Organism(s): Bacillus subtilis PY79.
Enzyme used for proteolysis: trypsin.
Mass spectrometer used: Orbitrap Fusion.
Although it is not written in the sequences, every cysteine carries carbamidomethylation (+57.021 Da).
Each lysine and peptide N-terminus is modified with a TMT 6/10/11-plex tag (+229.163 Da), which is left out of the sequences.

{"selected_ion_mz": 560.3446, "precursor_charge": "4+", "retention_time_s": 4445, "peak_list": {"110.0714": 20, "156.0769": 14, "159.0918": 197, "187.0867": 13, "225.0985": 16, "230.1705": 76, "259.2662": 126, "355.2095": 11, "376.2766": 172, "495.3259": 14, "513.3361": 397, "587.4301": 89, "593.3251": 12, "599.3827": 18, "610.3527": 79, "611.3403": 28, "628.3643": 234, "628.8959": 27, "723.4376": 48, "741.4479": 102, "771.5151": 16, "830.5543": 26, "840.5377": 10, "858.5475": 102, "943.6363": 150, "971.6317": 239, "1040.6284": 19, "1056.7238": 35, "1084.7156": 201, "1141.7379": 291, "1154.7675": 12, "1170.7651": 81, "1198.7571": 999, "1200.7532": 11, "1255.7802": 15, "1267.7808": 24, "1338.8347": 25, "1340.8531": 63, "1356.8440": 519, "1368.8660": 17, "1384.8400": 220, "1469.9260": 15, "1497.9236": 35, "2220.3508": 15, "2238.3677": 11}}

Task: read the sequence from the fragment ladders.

Precursor m/z = 560.3446, charge = 4+, neutral mass = 2237.349 Da.

y-ion ladder, read starting at the C-terminus, from H2O plus a proton (19.018):
y1 376.2766: +357.2588 = K(+229.16)
y2 513.3361: +137.0595 = H
y3 628.3643: +115.0282 = tentatively D
y4 741.4479: +113.0836 = L/I
From the end of the y ladder to the whole peptide (MH+): 1496.91 = a gap, not read here

Beginning at a proton (1.007), read the b ions from the N-terminus:
b1 587.4301: +586.4228 = K(+229.16) with the terminal +229.16
b3 771.5151: +184.0850 = a gap that could be P + S
b4 858.5475: +87.0324 = S
b5 971.6317: +113.0842 = L/I
b6 1084.7156: +113.0839 = L/I
b7 1141.7379: +57.0223 = G
b8 1198.7571: +57.0192 = G
b9 1384.8400: +186.0829 = W
b10 1497.9236: +113.0836 = L/I

The steps fix K<184.0850>SLLGGWLL<115.0282>HK, where a mass stands for residues that they leave open. L stands for leucine or isoleucine, which have the same mass.

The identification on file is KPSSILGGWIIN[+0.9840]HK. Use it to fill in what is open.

184.0850 = PS (calculated 184.085)
115.0282 = N[+0.9840] (calculated 115.027)
Whole peptide: calculated 2237.350 Da, measured 2237.349.

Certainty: firm, 99%
Peak assignments: H immonium (110.0714) | W immonium (159.0918) | intact tag (230.1705) | y1 (376.2766) | y2-H2O (495.3259) | y2 (513.3361) | b1 (587.4301) | y3-H2O (610.3527) | y3-NH3 (611.3403) | y3 (628.3643) | y4-H2O (723.4376) | y4 (741.4479) | b3 (771.5151) | a4 (830.5543) | b4-H2O (840.5377) | b4 (858.5475) | a5 (943.6363) | b5 (971.6317) | a6 (1056.7238) | b6 (1084.7156) | b7 (1141.7379) | a8 (1170.7651) | b8 (1198.7571) | a9 (1356.8440) | b9 (1384.8400) | a10 (1469.9260) | b10 (1497.9236) | precursor (2238.3677)